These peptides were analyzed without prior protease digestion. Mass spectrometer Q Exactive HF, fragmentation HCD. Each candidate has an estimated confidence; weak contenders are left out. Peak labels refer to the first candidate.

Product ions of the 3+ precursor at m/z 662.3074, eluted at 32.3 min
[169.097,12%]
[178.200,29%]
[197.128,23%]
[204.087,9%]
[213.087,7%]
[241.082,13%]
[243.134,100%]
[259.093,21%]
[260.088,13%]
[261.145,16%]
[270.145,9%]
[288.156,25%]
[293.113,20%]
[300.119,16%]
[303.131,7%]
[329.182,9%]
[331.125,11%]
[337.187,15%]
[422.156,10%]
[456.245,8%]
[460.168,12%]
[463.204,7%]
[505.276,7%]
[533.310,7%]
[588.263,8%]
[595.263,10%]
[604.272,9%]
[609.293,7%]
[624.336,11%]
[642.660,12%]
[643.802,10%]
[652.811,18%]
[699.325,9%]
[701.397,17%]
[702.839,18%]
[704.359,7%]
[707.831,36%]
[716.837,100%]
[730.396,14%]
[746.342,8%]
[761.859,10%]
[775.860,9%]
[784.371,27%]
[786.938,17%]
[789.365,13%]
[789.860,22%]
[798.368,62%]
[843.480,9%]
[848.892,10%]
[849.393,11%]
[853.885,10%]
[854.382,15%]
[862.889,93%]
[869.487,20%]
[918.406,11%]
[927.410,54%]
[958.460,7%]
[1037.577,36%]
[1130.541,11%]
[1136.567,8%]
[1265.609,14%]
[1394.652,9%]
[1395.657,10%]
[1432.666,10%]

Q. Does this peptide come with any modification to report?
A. No modification to report.

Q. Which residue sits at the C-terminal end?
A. The residue is leucine or isoleucine (L/I).

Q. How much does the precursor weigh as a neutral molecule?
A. 1983.900 Da, calculated as (m/z − 1.00728) × 3.

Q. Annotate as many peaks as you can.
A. y2 (261.145); y12++ (699.325); b3 (260.088); b4 (331.125); b5 (460.168); b6 (588.263); b9 (958.460); b11 (1130.541); b12++ (609.293); b13++ (652.811); b14 (1432.666); b14++ (716.837); b15++ (798.368); b16++ (862.889); b17++ (927.410); y2-H2O (243.134); b13-H2O++ (643.802); b14-H2O++ (707.831); b15-H2O++ (789.365); b15-NH3++ (789.860); b16-H2O++ (853.885); b16-NH3++ (854.382); b17-H2O++ (918.406); a4 (303.131); internal EE-H2O (241.082); internal EE (259.093); internal YE (293.113); internal AEK (329.182); internal YEE (422.156)

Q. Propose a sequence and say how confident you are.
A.
1. SDGAEKVRDTASSQYEEL: 99%

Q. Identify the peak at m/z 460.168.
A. At m/z 460.168: b5, corresponding to the first 5 residues (SDGAE), charge 1+.

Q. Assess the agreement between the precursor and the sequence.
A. The calculated m/z is 662.3080, so the error is -0.9 ppm.